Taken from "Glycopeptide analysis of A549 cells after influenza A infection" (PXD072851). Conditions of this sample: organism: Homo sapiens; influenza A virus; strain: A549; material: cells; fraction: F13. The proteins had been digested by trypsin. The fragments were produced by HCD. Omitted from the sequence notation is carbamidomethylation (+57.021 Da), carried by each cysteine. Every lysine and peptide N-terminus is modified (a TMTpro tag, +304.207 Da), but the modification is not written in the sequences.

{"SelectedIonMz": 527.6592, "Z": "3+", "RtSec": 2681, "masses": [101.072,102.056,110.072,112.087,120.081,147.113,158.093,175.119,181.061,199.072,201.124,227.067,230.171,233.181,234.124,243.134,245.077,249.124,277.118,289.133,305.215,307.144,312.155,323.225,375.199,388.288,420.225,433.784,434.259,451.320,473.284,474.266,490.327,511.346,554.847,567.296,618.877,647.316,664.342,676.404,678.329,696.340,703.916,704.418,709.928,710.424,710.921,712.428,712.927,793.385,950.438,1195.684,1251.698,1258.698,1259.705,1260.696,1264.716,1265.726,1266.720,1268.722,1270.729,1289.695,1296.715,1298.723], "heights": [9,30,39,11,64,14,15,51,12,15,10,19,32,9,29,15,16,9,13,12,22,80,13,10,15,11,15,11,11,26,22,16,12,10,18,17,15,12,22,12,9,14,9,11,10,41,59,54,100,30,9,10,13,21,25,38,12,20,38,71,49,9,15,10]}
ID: EKLEQLGR (90%)
PTMs: only the fixed ones; Elemental formula: C57[13C]14H123N15[15N]4O20; Calculated mass: 1579.9543 Da; Mass error: +0.9 ppm; Share of listed intensity explained: 15%; Cleavages seen: 6 of 7; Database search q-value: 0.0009; Protein match: Fibroblast growth factor receptor substrate 2 (FRS2, Q8WU20); Location: 266-273; Species: Homo sapiens
Explained peaks:
101.072: immonium Q
102.056: immonium E
112.087: immonium R-NH3
158.093: y1-NH3
175.119: y1
305.215: whole tag
433.784: b2²⁺
434.259: b1
473.284: y4
490.327: b3²⁺
554.847: b4²⁺
618.877: b5²⁺